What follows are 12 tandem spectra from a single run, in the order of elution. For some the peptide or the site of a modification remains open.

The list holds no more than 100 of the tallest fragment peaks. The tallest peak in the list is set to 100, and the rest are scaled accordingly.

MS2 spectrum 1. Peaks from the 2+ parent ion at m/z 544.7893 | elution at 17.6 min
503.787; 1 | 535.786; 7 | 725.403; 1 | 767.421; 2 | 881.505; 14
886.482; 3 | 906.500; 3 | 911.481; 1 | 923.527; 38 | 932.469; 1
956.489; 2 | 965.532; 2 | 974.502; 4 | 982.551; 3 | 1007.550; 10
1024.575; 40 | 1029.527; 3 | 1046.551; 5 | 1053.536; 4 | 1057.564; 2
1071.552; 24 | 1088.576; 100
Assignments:
y8: 932.469
b7: 767.421
b8: 923.527
b8-17: 906.500
precursor-18^2: 535.786
precursor: 1088.576
Shortlist: {"RPSVNGRRM(+15.99)": "probable"}

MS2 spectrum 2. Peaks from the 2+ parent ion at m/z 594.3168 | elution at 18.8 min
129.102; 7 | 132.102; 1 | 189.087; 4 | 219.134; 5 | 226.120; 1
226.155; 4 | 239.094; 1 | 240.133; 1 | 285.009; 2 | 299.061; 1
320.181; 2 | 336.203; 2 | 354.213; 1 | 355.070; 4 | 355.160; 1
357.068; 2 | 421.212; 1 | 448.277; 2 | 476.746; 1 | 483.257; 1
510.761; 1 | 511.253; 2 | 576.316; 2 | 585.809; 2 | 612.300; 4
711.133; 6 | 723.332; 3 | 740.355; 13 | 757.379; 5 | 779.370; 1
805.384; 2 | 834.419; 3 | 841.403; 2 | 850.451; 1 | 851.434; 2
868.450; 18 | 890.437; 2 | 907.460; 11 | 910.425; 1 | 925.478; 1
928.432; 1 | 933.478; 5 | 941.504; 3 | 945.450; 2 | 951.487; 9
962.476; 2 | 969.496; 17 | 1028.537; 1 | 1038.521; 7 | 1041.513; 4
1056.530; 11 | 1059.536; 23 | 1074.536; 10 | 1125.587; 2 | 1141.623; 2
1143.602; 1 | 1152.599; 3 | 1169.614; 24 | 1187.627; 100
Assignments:
y1: 132.102
y2: 219.134
y3: 320.181
y4: 448.277
y7: 834.419
y8: 962.476
y9: 1059.536
b2: 226.155
b3: 354.213
b4: 483.257
b5: 612.300
b6: 740.355
b7: 868.450
b8: 969.496
b9: 1056.530
y8-17: 945.450
y9-18: 1041.513
b3-18: 336.203
b6-17: 723.332
b7-17: 851.434
b8-18: 951.487
b9-18: 1038.521
a8: 941.504
a9: 1028.537
precursor-17^2: 585.809
precursor: 1187.627
internal-PQE: 355.160
Shortlist: {"KPQEEQKTSL": "confident"}

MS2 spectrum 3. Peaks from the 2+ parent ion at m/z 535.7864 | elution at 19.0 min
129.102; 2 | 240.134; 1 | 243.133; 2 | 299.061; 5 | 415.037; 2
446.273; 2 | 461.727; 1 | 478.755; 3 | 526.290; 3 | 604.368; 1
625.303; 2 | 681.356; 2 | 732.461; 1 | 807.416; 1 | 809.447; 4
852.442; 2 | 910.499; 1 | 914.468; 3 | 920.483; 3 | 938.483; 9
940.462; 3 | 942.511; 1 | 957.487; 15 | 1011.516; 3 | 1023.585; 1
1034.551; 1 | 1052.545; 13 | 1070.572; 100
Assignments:
y4: 446.273
y8: 914.468
b5: 625.303
b7: 852.442
b8-17^2: 461.727
precursor: 1070.572
Shortlist: {"RPQNEARSL": "probable"}

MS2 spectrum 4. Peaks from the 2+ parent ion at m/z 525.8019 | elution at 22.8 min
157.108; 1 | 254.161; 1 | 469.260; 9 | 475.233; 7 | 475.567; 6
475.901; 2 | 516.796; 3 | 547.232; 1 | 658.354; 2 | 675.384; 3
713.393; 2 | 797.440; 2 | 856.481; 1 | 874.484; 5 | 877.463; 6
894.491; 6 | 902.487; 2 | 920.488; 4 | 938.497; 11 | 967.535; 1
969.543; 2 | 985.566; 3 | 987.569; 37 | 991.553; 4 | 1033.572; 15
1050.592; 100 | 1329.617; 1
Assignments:
y6: 797.440
y7: 894.491
b2: 254.161
b5: 675.384
y7-17: 877.463
b5-17: 658.354
b7-17: 902.487
precursor-18^2: 516.796
precursor: 1050.592
Shortlist: {"RPHQRPFL": "probable"}

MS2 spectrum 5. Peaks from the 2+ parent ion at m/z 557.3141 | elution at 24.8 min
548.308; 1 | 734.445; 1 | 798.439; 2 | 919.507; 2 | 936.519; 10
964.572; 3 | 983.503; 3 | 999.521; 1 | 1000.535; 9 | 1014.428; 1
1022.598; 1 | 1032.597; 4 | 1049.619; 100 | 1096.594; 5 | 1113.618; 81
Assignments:
y8: 1000.535
b6: 798.439
y8-17: 983.503
b6-64: 734.445
precursor-18^2: 548.308
precursor: 1113.618
Shortlist: {"LPRM(+15.99)QRPSL": "probable"}

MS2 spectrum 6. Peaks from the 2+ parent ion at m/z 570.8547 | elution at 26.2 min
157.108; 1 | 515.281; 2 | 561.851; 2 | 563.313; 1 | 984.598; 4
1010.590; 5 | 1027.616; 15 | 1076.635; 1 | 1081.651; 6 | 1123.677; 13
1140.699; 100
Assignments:
y8: 984.598
precursor-18^2: 561.851
precursor: 1140.699
Shortlist: {"RPFRKPINL": "possible"}

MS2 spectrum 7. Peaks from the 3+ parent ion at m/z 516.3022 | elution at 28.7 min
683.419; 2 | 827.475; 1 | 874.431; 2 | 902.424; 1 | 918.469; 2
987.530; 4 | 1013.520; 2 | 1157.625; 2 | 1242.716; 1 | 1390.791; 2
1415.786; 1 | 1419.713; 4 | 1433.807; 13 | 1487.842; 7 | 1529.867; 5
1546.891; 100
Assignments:
y6: 683.419
y8: 827.475
y14: 1390.791
b14: 1415.786
b12-17: 1157.625
precursor: 1546.891
Shortlist: {"RPRGPGVGSPGRIQL": "probable"}

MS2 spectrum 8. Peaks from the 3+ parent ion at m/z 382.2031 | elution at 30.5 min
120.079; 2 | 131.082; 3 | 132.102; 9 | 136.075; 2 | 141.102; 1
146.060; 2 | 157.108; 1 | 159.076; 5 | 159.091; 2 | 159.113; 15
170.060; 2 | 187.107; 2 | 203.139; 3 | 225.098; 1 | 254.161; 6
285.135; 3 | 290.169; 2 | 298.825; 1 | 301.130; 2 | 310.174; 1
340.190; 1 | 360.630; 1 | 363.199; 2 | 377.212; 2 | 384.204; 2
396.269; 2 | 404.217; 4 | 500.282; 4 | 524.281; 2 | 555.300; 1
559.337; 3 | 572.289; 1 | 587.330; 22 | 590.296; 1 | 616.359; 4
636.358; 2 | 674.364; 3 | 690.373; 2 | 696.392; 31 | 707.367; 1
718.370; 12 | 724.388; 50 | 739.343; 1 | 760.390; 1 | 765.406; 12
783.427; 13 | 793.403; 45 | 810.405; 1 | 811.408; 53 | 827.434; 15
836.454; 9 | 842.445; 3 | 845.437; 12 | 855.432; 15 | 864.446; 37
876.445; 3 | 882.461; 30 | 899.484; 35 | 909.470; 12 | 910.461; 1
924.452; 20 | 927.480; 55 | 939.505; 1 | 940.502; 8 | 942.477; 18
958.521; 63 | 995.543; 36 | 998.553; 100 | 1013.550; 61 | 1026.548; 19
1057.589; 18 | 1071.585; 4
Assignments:
y1: 132.102
y2: 203.139
y3: 290.169
y5: 590.296
y7: 760.390
y9: 1013.550
b5: 555.300
b6: 718.370
b7: 855.432
b8: 942.477
y5-18: 572.289
y8-17: 899.484
y9-18: 995.543
b8-18: 924.452
a6: 690.373
a7: 827.434
internal-PRGIY: 587.330
internal-PRGIYH: 724.388
immonium Y: 136.075
Shortlist: {"MPRGIYHSAL": "confident"}

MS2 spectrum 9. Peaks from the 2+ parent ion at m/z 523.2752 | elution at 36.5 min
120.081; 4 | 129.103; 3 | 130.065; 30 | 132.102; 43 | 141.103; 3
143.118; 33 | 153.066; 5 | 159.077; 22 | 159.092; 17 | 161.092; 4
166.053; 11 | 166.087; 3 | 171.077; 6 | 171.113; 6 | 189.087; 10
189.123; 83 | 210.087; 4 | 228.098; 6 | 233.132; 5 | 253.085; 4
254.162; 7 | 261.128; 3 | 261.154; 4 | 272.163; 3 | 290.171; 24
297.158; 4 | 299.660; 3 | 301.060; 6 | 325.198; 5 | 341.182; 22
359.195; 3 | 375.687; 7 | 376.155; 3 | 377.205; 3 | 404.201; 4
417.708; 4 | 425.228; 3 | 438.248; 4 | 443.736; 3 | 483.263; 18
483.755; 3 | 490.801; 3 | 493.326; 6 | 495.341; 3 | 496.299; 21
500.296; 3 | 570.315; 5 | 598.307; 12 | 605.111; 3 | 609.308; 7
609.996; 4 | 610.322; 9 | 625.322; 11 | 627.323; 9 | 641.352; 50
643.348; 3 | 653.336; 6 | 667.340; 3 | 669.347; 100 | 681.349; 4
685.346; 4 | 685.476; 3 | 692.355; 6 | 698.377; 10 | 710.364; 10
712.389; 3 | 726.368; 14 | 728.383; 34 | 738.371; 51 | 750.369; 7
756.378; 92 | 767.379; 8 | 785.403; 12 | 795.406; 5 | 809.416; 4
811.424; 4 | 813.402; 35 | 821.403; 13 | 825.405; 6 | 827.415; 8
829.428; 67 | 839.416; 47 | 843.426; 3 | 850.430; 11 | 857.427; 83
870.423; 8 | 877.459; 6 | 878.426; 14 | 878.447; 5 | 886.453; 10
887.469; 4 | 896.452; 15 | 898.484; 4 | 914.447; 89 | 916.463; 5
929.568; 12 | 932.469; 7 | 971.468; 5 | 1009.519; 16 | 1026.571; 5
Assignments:
y1: 132.102
y2: 189.123
y3: 290.171
y4: 377.205
y8: 877.459
b3: 325.198
b5: 483.263
b6: 669.347
b7: 756.378
b8: 857.427
b9: 914.447
y2-18: 171.113
y3-18: 272.163
y4-18: 359.195
b5-18^2: 233.132
b7-18: 738.371
b8-18: 839.416
a2: 141.103
a6: 641.352
a7: 728.383
a8: 829.428
a9: 886.453
internal-GT: 159.077
internal-ST-28: 161.092
internal-ST-18: 171.077
internal-ST: 189.087
internal-PR: 254.162
internal-PRGTW: 598.307
internal-PRGTWS: 685.346
immonium W: 159.092
Shortlist: {"APRGTWSTGL": "confident"}

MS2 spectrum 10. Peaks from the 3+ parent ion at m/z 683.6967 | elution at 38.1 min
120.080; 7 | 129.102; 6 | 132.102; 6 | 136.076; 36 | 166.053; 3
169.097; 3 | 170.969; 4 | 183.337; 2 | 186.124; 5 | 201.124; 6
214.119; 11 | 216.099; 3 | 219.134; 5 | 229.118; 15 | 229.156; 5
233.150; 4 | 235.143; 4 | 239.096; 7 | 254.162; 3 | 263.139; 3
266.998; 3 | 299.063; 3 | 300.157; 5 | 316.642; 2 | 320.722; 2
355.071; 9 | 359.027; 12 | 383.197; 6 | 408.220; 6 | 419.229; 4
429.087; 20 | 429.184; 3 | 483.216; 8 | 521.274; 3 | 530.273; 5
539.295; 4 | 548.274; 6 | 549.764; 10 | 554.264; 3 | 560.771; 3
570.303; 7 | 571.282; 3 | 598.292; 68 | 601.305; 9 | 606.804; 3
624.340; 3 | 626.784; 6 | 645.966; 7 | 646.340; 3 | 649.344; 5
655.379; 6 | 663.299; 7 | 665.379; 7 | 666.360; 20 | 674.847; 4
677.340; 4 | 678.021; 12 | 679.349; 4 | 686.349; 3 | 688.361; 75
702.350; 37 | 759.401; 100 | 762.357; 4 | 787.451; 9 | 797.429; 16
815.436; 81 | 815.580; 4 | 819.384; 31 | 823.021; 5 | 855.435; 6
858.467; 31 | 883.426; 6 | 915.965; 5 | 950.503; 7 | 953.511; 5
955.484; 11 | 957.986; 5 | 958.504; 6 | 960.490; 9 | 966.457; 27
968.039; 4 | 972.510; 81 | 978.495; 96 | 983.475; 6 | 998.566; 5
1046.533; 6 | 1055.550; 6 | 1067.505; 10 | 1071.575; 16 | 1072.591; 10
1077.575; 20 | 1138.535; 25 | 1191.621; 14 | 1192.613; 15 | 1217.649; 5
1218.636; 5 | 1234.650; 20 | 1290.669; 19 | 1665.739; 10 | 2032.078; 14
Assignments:
y2: 219.134
y6: 688.361
y7: 759.401
y8: 858.467
y9: 972.510
y10: 1071.575
y11: 1234.650
b5: 601.305
b6: 702.350
b7: 815.436
b7^2: 408.220
b8: 978.495
b9: 1077.575
b9^2: 539.295
b10: 1191.621
b11: 1290.669
b16^2: 915.965
y2-18: 201.124
y9-17: 955.484
b7-18: 797.429
b8-18: 960.490
b9-18^2: 530.273
b17-17^2: 957.986
a8: 950.503
precursor-17^3: 678.021
internal-AP: 169.097
internal-VN-28: 186.124
internal-VN: 214.119
internal-QS: 216.099
internal-YV-28: 235.143
internal-PR: 254.162
internal-YV: 263.139
internal-PRDTT: 571.282
immonium Y: 136.076
Shortlist: {"RQSTQTLYVNVAPRDTTV": "confident"}

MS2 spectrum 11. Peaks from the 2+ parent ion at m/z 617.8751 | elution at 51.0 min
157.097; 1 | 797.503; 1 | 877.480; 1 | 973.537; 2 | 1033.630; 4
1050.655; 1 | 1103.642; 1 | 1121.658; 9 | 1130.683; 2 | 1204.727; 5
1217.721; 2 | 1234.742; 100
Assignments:
y6: 797.503
y8: 1050.655
b7: 877.480
b9: 1103.642
y8-17: 1033.630
y9-17: 1130.683
b8-17: 973.537
a2: 157.097
precursor: 1234.742
Shortlist: {"SPPRWPRLLL": "probable"}

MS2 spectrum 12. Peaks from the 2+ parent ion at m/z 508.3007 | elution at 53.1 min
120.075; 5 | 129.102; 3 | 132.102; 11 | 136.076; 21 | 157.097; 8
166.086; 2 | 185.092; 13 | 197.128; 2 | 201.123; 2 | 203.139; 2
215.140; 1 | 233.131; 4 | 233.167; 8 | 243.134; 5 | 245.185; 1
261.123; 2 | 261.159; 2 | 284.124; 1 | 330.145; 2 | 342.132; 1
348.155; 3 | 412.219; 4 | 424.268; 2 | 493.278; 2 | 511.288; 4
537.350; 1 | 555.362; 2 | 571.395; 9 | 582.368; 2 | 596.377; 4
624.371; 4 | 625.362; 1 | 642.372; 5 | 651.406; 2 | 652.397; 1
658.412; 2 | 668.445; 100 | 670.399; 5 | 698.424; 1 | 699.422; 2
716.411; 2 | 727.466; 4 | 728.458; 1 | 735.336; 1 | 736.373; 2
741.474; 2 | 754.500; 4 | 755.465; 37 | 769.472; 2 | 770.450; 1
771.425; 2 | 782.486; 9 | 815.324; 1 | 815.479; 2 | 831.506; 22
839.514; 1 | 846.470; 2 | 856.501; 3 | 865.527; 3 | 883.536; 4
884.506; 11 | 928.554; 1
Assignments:
y1: 132.102
y2: 245.185
y5: 571.395
y6: 668.445
y7: 831.506
y8: 928.554
b2: 185.092
b3: 348.155
b7: 771.425
b8: 884.506
b3-18: 330.145
a2: 157.097
a8: 856.501
internal-PY: 261.123
internal-PGLR: 424.268
internal-PGLRL: 537.350
immonium Y: 136.076
Shortlist: {"SPYPGLRLI": "confident"}

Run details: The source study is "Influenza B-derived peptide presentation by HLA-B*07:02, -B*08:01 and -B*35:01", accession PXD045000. Sample species: Homo sapiens. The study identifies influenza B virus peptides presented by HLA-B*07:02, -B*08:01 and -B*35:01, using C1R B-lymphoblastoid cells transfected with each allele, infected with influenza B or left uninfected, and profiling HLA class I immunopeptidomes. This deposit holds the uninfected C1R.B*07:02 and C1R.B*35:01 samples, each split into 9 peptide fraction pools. Was there a digestion step? No, the peptides were measured without protease treatment. Instrument | Q Exactive.